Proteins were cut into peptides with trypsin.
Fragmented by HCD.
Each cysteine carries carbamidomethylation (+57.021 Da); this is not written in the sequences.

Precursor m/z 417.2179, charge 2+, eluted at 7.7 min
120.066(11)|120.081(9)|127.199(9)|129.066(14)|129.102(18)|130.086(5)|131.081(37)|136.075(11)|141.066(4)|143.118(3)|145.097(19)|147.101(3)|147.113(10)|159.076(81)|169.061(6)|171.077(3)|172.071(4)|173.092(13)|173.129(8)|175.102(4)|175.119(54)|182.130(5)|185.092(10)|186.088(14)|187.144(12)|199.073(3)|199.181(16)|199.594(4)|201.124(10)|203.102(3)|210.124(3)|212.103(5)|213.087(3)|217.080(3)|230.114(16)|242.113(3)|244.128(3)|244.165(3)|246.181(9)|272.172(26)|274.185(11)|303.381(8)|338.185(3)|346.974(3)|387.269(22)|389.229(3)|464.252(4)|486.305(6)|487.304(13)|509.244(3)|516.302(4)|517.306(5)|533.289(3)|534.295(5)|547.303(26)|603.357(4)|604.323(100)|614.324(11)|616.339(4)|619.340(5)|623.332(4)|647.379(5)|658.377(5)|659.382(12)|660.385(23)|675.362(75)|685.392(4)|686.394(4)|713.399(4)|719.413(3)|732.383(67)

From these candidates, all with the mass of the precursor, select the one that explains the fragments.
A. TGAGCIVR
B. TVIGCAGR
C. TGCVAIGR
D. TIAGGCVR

Best fit: A

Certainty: 99%
Fragment ions: GA internal = 129.066, a2 = 131.081, b2-H2O = 141.066, b2 = 159.076, y1 = 175.119, GAG internal = 186.088, b3-H2O = 212.103, b3 = 230.114, y2 = 274.185, y6++ = 338.185, y3 = 387.269, y4 = 547.303, y5 = 604.323, y6 = 675.362, y7 = 732.383